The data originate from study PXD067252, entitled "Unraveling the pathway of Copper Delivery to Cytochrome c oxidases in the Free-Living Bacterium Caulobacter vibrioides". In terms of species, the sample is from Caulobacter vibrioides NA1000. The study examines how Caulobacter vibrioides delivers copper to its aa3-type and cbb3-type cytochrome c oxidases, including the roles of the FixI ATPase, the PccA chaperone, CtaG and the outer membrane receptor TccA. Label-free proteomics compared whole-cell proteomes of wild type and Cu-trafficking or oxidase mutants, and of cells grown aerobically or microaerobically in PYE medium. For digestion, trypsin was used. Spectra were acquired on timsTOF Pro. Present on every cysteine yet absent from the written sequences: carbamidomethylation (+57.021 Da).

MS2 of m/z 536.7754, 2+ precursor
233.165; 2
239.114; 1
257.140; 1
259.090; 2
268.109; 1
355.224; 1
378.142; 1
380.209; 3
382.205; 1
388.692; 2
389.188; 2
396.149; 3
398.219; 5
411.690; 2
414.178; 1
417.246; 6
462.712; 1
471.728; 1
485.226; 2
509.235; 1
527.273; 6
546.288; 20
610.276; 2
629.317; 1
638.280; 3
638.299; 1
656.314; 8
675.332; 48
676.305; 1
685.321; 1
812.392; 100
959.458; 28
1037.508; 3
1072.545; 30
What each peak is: 417.246 is y3, 546.288 is y4, 675.332 is y5, 812.392 is y6, 959.458 is y7, 398.219 is b3, 380.209 is b3-H2O, 638.299 is b5-H2O, 233.165 is a2, 1072.545 is prec, 259.090 is int EE, 378.142 is int HEE-H2O, 396.149 is int HEE, 414.178 is int FHE, 509.235 is int HEEL
Assignment: LFHEELER
Certainty: 99%
Precursor error: +1.2 ppm | Share of listed intensity explained: 86% | Protein match: Nucleoside-diphosphate-sugar epimerase (CCNA_02942, A0A0H3CAD1) | Observed mass: 1071.536 Da | Order not shown by the fragments: L6-R8